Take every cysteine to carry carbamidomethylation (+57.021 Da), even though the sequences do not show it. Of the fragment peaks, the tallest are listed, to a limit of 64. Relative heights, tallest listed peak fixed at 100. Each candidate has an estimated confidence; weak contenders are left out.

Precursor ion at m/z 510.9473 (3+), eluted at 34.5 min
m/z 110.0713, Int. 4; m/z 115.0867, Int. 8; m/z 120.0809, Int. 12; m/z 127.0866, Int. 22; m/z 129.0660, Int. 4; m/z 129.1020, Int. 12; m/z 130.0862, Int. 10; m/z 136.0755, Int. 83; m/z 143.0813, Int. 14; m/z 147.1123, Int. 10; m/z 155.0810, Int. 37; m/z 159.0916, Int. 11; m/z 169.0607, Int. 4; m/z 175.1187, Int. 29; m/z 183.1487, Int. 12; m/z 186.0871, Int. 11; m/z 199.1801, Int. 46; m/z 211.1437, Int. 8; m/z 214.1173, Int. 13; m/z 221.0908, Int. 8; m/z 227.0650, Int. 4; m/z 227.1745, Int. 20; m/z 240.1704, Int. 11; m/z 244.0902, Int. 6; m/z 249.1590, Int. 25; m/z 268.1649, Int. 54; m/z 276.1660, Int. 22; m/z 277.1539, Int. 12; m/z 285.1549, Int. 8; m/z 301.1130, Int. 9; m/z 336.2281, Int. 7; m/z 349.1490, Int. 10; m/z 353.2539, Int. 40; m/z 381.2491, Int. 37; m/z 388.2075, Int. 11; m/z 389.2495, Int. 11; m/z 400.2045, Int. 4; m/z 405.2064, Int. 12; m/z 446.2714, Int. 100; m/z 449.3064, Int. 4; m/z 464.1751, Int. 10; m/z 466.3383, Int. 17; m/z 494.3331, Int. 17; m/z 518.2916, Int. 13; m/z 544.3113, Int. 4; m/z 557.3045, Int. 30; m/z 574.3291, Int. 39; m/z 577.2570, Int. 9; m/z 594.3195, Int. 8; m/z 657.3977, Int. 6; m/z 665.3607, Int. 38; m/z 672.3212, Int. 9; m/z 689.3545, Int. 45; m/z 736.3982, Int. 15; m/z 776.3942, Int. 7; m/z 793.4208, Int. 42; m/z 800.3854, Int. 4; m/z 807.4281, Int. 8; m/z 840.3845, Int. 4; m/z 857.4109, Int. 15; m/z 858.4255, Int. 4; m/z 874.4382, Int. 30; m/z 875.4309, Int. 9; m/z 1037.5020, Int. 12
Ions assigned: {"175.12": "y1+ +R", "276.17": "y2+ +T", "389.25": "y3+ +L", "446.27": "y4+ +G", "574.33": "y5+ +Q", "689.35": "y6+ +D", "874.44": "y8+ +GQ", "1037.50": "y9+ +Y", "155.08": "b2+ +GP", "268.16": "b3+ +L", "381.25": "b4+ +I", "494.33": "b5+ +I", "657.40": "b6+ +Y", "557.30": "y5-NH3+", "800.39": "y7-NH3+", "400.20": "y7-H2O++", "857.41": "y8-NH3+", "127.09": "a2+", "240.17": "a3+", "353.25": "a4+", "466.34": "a5+", "183.15": "int(PL-CO)", "186.09": "int(GQ)", "199.18": "int(LI-CO)", "211.14": "int(PL)", "221.09": "int(YG)", "227.17": "int(LI)", "244.09": "int(QD)", "249.16": "int(IY-CO)", "277.15": "int(IY)", "301.11": "int(GQD)", "349.15": "int(YGQ)", "464.18": "int(YGQD)", "136.08": "Y immonium"}
Proposed sequence: GPLIIYGQDQGLTR (0.99)
PTMs: none; Chemical formula: C68H111N19O21; Theoretical neutral mass: 1529.8202 Da; Error: -0.1 ppm; Explained intensity: 73%; Bonds covered: 11 of 13

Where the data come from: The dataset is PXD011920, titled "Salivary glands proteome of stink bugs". Sample details: material: salivary glands (mature females); extract: soluble protein, trypsin digest. Cleaved with trypsin. The spectra were recorded on Q Exactive Plus.